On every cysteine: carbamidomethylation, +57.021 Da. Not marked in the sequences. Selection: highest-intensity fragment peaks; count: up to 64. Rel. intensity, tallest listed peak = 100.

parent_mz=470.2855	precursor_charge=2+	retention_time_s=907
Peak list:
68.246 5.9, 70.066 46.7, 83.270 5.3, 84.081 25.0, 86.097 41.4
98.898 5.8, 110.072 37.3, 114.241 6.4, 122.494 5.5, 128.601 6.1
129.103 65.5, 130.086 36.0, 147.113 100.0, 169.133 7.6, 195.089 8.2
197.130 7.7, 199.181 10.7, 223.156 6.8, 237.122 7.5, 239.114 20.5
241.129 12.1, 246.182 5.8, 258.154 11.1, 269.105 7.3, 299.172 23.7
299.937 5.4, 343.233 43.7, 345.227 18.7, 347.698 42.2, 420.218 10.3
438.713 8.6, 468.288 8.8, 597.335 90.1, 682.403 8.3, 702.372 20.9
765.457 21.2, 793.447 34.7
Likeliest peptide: TRPLEPVK
How sure: near certain, 98%
Mods: none | Calculated monoisotopic mass: 938.5549 Da | Cleavages seen: 5 of 7 | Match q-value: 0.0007 | Residues whose order the peaks leave open: T1-R2, P3-L4
What each peak is:
* 147.113 = y1
* 246.182 = y2
* 343.233 = y3
* 682.403 = y6
* 258.154 = b2
* 468.288 = b4
* 597.335 = b5
* 299.172 = b5(2+)
* 347.698 = b6(2+)
* 793.447 = b7
* 129.103 = y1-H2O
* 130.086 = y1-NH3
* 241.129 = b2-NH3
* 765.457 = a7
* 169.133 = int(PV-CO)
* 197.130 = int(PV)
* 70.066 = immonium P
* 84.081 = immonium K-NH3
* 86.097 = immonium L/I

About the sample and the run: The analysed material came from Psylliodes chrysocephalus. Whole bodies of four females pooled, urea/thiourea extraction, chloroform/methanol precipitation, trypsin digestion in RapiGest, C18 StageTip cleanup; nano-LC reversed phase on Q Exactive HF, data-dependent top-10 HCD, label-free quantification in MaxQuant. Sample details: material: whole body, adult females (pool of 4). Digestion of the proteins employed trypsin. The experiment used HCD for fragmentation.